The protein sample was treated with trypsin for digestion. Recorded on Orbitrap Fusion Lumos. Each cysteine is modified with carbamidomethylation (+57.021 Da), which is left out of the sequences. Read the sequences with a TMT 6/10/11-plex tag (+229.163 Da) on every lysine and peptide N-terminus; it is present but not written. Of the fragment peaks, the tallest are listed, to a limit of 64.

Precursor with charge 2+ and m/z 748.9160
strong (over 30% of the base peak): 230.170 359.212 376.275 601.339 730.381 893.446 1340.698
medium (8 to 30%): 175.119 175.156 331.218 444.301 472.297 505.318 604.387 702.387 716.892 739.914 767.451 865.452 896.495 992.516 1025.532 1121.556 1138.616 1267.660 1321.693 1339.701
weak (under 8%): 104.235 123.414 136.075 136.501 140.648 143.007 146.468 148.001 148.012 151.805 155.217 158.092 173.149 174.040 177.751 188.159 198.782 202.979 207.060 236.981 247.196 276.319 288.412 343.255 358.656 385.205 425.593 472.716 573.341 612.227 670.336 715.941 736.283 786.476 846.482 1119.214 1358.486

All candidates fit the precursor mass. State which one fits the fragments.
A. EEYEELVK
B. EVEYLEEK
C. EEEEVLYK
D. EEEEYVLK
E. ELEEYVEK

E, sequence ELEEYVEK. Matching the b and y ions to the spectrum gives 4 for A, 6 for B, 4 for C, 4 for D and 14 for E.

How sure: 0.99
Fragment assignments:
- 376.275: y1
- 505.318: y2
- 604.387: y3
- 767.451: y4
- 896.495: y5
- 1025.532: y6
- 1138.616: y7
- 359.212: b1
- 472.297: b2
- 601.339: b3
- 730.381: b4
- 893.446: b5
- 992.516: b6
- 1121.556: b7
- 331.218: a1
- 444.301: a2
- 573.341: a3
- 702.387: a4
- 865.452: a5
- 739.914: precursor-H2O²⁺
- 136.075: imm. Y
- 230.170: tag ion